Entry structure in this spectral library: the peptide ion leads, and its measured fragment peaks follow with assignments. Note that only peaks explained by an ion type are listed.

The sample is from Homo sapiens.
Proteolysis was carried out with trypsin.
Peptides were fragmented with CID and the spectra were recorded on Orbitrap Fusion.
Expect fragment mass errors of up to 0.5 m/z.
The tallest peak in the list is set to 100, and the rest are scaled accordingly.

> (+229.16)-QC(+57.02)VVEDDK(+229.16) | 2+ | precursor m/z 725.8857
330.1 5 a(1)
358.2 16 b(1)
376.3 97 y(1)
377.2 5 y(1) iso1
490.2 6 a(2)
491.3 77 y(2)
492.5 3 y(2) iso1
518.3 18 b(2)
606.3 19 y(3)
617.3 21 b(3)
716.9 45 precursor-H2O++
735.4 13 y(4)
834.5 20 y(5)
845.4 23 b(5)
933.6 16 y(6)
934.7 2 y(6) iso1
960.5 100 b(6)
1058.5 3 b(7)-NH3
1075.5 84 b(7)
1076.5 21 b(7) iso1
1093.6 43 y(7)
1094.7 4 y(7) iso1
Match confidence: 0.99